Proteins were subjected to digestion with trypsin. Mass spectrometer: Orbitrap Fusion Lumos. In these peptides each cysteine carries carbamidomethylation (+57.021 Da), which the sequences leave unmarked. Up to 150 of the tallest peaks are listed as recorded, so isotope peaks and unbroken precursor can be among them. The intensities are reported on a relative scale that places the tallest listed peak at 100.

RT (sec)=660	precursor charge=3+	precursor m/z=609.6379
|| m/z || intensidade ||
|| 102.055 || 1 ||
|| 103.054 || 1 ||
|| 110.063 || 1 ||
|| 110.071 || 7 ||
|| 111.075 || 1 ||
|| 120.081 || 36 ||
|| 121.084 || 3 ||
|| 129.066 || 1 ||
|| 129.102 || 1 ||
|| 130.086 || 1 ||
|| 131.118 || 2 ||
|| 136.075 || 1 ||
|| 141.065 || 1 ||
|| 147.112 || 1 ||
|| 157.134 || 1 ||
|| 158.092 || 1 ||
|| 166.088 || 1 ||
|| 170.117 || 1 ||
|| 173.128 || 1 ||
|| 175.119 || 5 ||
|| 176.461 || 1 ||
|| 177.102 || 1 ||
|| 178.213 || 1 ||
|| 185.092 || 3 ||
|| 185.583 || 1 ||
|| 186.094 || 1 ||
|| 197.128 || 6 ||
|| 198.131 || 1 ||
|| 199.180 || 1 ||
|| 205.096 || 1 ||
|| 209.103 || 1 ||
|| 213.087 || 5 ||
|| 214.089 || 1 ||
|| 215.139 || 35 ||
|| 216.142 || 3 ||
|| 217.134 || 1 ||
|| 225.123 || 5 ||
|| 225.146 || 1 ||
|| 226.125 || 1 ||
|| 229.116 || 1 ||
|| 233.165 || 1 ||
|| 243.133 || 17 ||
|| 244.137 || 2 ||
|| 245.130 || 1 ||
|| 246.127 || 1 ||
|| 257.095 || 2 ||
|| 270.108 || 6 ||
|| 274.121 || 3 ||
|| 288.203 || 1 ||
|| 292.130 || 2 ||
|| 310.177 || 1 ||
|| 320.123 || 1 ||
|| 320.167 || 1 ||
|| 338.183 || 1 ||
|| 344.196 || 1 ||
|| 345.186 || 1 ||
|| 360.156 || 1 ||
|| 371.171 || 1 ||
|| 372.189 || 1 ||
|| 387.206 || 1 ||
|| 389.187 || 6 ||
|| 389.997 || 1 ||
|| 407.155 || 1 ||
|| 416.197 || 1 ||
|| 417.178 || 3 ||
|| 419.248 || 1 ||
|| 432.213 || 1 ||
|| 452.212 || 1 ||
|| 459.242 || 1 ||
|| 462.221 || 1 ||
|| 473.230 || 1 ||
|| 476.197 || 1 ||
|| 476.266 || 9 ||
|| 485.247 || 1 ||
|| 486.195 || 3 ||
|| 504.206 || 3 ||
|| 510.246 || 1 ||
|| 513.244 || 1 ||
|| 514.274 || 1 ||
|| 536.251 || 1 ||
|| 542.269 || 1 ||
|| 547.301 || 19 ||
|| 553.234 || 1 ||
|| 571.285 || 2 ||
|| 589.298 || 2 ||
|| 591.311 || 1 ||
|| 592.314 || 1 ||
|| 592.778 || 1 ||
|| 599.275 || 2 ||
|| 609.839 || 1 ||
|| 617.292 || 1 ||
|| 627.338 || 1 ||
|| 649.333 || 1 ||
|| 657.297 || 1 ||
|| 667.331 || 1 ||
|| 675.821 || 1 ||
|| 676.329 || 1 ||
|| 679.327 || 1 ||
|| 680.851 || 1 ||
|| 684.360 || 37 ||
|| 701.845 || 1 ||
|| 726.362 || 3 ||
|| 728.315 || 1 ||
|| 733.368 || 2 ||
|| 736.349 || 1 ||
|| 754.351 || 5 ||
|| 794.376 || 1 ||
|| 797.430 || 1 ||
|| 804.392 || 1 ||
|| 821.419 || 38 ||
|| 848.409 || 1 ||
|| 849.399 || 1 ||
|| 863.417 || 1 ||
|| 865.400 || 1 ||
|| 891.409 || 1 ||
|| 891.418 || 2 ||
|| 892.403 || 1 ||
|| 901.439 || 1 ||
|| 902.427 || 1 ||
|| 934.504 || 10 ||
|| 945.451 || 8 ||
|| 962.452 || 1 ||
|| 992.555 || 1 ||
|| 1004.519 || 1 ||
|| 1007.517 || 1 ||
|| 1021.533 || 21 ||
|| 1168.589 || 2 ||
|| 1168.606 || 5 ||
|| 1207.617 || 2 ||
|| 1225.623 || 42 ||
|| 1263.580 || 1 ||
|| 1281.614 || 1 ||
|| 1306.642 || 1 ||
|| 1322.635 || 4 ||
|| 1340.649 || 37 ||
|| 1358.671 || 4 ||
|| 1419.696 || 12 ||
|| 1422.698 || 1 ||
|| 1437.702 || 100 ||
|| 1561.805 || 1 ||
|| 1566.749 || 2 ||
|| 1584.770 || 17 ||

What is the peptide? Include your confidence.
ELFPDGFSIHHAGMLR
Estimated confidence: 99%

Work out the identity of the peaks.
  1437.702 y13
  1225.623 y11
  821.419 y7
  1340.649 y12
  684.360 y6
  120.081 Imm-F
  215.139 a2
  1021.533 y9
  547.301 y5
  243.133 b2
  1584.770 y14
  1419.696 y13-18
  934.504 y8
  476.266 y4
  110.071 Imm-H
  270.108 internal PDG
  213.087 internal PD
  225.123 b2-18
  175.119 y1
  1168.606 y10
  1322.635 y12-18
  417.178 internal FPDG
  274.121 internal GFS-18
  216.142 a2 isotope
  121.084 Imm-F isotope
  504.206 internal PDGFS
  185.092 internal PD-28
  244.137 b2 isotope
  1207.617 y11-18
  1566.749 y14-18
  292.130 internal GFS
  217.134 internal FP-28
  617.292 internal PDGFSI
  288.203 y2
  676.329 b12^2
  102.055 a1
  320.123 internal DGF
  360.156 internal FPD
  407.155 internal DGFS
  667.331 y6-17
  226.125 b2-18 isotope
  372.189 b3-18
  158.092 y1-17
  804.392 y7-17
  245.130 internal FP
  177.102 internal GF-28
  459.242 y4-17
  205.096 internal GF
  209.103 internal HA
  214.089 internal PD isotope
  485.247 internal FSIH
  338.183 internal SIH
  129.066 internal AG
  186.094 internal PD-28 isotope
  111.075 Imm-H isotope

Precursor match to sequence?
Calc. m/z 609.6384, error -0.8 ppm.

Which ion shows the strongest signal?
m/z 1437.702: y13, the last 13 residues (PDGFSIHHAGMLR), charge 1+.

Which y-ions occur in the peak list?
y1, y2, y4, y5, y6, y7, y8, y9, y10, y11, y12, y13 and y14.